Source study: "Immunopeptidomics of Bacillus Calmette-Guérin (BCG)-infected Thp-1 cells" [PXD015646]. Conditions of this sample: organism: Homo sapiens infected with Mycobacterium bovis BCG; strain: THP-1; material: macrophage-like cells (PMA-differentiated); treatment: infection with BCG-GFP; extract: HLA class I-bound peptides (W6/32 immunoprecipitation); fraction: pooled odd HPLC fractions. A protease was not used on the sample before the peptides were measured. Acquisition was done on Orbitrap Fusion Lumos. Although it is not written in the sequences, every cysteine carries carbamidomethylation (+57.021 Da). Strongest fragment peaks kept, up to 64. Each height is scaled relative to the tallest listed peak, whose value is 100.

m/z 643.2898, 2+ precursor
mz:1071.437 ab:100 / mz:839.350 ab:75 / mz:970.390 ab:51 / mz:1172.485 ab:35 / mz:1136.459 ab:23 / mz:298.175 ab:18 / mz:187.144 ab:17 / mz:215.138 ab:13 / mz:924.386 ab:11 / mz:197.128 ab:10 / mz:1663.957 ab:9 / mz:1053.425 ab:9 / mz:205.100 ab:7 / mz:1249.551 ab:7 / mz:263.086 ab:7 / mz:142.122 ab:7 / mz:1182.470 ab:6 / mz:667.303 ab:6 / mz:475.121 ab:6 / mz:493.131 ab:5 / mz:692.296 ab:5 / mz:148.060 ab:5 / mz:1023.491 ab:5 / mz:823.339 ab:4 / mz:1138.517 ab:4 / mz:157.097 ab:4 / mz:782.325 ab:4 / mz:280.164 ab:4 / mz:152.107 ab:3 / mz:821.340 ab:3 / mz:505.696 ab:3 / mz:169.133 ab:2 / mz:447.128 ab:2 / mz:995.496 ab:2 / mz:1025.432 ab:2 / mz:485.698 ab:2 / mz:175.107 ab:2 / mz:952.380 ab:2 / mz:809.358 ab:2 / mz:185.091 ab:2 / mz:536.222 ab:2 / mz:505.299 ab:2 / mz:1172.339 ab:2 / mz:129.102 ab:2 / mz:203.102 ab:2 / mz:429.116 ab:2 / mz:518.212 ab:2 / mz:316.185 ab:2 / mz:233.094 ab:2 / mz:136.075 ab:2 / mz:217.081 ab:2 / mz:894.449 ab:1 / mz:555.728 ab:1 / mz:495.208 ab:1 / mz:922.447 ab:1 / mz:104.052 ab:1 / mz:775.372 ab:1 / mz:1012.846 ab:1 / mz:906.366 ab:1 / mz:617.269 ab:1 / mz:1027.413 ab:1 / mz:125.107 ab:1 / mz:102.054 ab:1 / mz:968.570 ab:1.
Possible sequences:
1. LTTMGDRFTDE, 99%
Mods: none; Molecular formula: C53H84N14O21S; Theoretical neutral mass: 1284.5656 Da; Precursor error: -0.4 ppm; Bonds covered: 10 of 10; Precursor neutral mass: 1284.565 Da
Matched peaks:
| m/z | ion |
|---|---|
| 102.054 | Imm-E |
| 104.052 | Imm-M |
| 148.060 | y1 |
| 175.107 | internal TT-CO |
| 185.091 | internal TT-H2O |
| 187.144 | a2 |
| 197.128 | b2-H2O |
| 203.102 | internal TT |
| 205.100 | internal TM-CO |
| 215.138 | b2 |
| 217.081 | internal TD |
| 233.094 | internal TM |
| 263.086 | y2 |
| 298.175 | b3-H2O |
| 316.185 | b3 |
| 485.698 | y8^2 |
| 536.222 | y9^2 |
| 667.303 | y5 |
| 775.372 | b7 |
| 782.325 | y6 |
| 821.340 | y7-H2O |
| 839.350 | y7 |
| 894.449 | a8 |
| 922.447 | b8 |
| 952.380 | y8-H2O |
| 970.390 | y8 |
| 995.496 | a9 |
| 1023.491 | b9 |
| 1053.425 | y9-H2O |
| 1071.437 | y9 |
| 1138.517 | b10 |
| 1172.485 | y10 |